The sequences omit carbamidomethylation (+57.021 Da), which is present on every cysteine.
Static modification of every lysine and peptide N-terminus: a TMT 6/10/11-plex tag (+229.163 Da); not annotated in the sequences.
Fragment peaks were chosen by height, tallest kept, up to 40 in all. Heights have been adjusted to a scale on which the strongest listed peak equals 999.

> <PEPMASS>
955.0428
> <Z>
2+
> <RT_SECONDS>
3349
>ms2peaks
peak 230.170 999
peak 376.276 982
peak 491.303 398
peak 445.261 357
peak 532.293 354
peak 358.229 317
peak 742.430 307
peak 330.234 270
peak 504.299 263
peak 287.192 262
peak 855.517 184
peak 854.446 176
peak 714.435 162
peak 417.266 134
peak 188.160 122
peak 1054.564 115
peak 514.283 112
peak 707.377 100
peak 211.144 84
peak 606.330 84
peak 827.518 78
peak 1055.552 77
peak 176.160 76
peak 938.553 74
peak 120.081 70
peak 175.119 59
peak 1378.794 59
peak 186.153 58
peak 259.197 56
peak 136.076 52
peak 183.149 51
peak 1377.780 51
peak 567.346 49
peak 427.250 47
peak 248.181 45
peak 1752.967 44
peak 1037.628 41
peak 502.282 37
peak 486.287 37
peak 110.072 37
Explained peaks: {"y1+": 376.28, "y2+": 491.30, "y3+": 606.33, "y4+": 707.38, "y5+": 854.45, "y7+": 1054.56, "y10+": 1377.78, "b1+": 287.19, "b2+": 358.23, "b3+": 445.26, "b4+": 532.29, "b6+": 742.43, "b7+": 855.52, "b3-H2O+": 427.25, "b4-H2O+": 514.28, "b8-H2O+": 938.55, "b9-H2O+": 1037.63, "a1+": 259.20, "a2+": 330.23, "a3+": 417.27, "a4+": 504.30, "a6+": 714.44, "a7+": 827.52, "internal PL-CO": 183.15, "internal PL": 211.14, "immonium F": 120.08, "intact tag": 230.17, "y10+ isotope": 1378.79}
Candidates, best first:
1. GASSPLITVFTDDK [high, 99%]
Modifications: only the fixed ones; Share of listed intensity explained: 90%; Backbone bonds with an ion: 11 of 13; Protein: BOS complex subunit NOMO1 (Nomo1, Q6GQT9); Location: 814-827; Protein's organism: Mus musculus; Order taken from the database: P5-L6, T8-V9

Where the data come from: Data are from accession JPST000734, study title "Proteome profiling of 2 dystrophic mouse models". Species of origin: Mus musculus. Experimental condition: strain: C57BL/6 background; material: tibialis anterior muscle; health: mixed: healthy and Duchenne muscular dystrophy models; time: 16 weeks of age; multiplexed genotypes: wild type, mdx, mdx52 (3 mice each); fraction: IEF fraction 37. The proteins were cleaved with trypsin. Data were collected with HCD fragmentation on Q Exactive.